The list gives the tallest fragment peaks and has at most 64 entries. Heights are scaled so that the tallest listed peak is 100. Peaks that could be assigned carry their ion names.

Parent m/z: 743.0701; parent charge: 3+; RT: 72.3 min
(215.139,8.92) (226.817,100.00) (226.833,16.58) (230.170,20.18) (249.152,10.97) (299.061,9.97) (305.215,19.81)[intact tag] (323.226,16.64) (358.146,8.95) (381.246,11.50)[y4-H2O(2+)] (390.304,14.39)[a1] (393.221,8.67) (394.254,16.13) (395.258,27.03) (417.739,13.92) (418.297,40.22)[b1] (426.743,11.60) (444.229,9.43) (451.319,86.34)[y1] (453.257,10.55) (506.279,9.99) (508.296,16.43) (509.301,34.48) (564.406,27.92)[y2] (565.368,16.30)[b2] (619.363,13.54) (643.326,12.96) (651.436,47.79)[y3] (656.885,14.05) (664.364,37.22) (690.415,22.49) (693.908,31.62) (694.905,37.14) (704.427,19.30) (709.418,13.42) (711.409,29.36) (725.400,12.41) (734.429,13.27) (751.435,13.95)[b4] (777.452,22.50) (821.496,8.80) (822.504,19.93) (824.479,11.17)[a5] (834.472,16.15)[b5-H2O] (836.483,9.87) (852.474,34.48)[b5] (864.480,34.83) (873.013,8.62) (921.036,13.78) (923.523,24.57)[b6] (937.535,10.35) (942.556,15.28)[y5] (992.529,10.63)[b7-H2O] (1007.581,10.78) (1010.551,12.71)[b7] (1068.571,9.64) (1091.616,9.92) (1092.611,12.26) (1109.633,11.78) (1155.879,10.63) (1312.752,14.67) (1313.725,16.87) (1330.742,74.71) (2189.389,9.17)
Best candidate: [+304.2071]-LFEGTASQM[+15.9949]YQSLK[+304.2071], confident, 99%
PTMs: a TMTpro tag on the N-terminus, oxidation on M9 and a TMTpro tag on K14
Elemental formula: C87[13C]14H161N19[15N]4O30S
Cleavages seen: 10 of 13
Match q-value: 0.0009

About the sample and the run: Digestion protease: trypsin. The mass spectrometer used for acquisition was Orbitrap Fusion Lumos.